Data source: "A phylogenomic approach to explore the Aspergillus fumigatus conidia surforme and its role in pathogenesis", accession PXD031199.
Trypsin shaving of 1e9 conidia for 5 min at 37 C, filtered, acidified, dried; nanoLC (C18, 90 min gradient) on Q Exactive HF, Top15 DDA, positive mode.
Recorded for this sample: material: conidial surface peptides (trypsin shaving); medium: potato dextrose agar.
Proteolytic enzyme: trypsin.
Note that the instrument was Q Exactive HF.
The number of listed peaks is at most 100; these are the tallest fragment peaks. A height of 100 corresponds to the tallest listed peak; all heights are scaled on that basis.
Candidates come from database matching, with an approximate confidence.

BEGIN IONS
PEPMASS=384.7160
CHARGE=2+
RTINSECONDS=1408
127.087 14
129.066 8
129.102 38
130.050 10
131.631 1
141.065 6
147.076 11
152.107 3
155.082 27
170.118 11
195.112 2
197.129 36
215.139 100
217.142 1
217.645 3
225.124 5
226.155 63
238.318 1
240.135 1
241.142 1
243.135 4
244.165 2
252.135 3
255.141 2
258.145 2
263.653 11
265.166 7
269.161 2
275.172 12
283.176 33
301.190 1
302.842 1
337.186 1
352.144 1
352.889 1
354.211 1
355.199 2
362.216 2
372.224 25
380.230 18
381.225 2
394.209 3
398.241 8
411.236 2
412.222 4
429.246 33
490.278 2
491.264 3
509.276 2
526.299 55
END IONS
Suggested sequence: ELPGPKQ
Assignment confidence: 0.99
Close rivals: none in contention
Modified residues: none | Calculated mass: 767.4178 Da | Matched intensity: 76% | Backbone bonds with an ion: 5 of 6 | Neutral mass: 767.417 Da | Termini: one end was not made by the enzyme | Order not fixed by the main ion series: E1-L2
Annotation: 127.09 is int PG-CO, 129.07 is y1-H2O, 130.05 is y1-NH3, 147.08 is y1, 155.08 is int PG, 215.14 is a2, 225.12 is b2-H2O, 226.16 is int PK, 243.14 is b2, 252.14 is int PGP, 255.14 is y5-NH3^2, 258.15 is y2-NH3, 263.65 is y5^2, 275.17 is y2, 283.18 is int GPK, 354.21 is y3-H2O, 355.20 is y3-NH3, 372.22 is y3, 380.23 is int PGPK, 411.24 is y4-H2O, 412.22 is y4-NH3, 429.25 is y4, 509.28 is y5-NH3, 526.30 is y5